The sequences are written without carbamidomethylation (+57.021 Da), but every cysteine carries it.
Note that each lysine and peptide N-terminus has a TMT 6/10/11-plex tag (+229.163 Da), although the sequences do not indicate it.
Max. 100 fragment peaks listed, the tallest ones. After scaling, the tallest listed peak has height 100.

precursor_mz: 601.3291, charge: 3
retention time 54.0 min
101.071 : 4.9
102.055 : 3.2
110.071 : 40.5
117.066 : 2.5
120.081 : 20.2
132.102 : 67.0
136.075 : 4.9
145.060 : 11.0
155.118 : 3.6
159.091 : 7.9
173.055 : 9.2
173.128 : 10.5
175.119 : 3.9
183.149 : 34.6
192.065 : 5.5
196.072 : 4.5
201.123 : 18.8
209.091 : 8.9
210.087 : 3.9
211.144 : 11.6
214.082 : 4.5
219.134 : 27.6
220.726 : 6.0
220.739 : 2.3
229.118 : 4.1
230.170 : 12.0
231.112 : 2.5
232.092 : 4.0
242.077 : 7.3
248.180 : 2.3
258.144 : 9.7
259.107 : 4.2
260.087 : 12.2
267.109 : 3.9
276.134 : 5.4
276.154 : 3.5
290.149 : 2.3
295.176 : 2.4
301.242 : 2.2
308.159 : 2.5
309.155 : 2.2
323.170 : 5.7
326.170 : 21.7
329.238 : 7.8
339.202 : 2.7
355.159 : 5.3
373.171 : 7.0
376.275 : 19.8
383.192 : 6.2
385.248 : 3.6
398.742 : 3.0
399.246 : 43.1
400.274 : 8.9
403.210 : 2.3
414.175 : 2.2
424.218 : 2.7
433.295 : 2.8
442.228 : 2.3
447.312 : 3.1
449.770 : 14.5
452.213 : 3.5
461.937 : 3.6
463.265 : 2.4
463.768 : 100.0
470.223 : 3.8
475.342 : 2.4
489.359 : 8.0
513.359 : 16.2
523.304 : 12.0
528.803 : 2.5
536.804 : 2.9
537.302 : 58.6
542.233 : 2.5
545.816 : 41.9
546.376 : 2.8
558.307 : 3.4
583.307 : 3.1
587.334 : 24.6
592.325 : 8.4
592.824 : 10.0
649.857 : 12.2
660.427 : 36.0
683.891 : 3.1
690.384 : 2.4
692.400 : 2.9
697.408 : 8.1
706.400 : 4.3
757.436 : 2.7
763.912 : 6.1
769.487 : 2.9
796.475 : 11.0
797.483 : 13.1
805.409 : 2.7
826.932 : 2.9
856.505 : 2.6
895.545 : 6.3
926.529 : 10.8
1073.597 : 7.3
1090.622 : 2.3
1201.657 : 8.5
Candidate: VALFHEFQPIDGSL
Assignment confidence: 99%
Modifications: only the fixed ones | Observed mass: 1800.965 Da | Order not shown by the fragments: none
Fragment matches:
463.768,b6++
132.102,y1+
537.302,b7++
399.246,b5++
110.071,immonium H
660.427,b4+
183.149,int. PI-CO
219.134,y2+
326.170,int. PID
120.081,immonium F
201.123,y2-H2O+
513.359,b3+
797.483,b5+
260.087,int. DGS
649.857,b9++
230.170,cleaved tag
211.144,int. PI
145.060,int. GS
926.529,b6+
592.824,b8-NH3++
258.144,y3-H2O+
173.055,int. DG
400.274,b2+
1201.657,b8+
592.325,b8-H2O++
329.238,b1+
1073.597,b7+
242.077,int. DGS-H2O
373.171,y4-H2O+
383.192,int. PIDG
763.912,b11++
276.134,int. FQ
101.071,immonium Q
706.400,b10++
229.118,int. ID
267.109,int. HE
470.223,int. PIDGS
276.154,y3+
102.055,immonium E
583.307,y6-H2O+
826.932,b13-H2O++
769.487,a5+
339.202,int. QPI
542.233,int. HEFQ
117.066,int. GS-CO
301.242,a1+
414.175,int. FHE

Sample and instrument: The sample derives from Oceanidesulfovibrio marinus. Conditions of this sample: run type: fraction series; strain: CS1; material: cells. The protein sample was treated with trypsin for digestion. Tandem mass spectra were obtained on Q Exactive Plus by means of HCD fragmentation.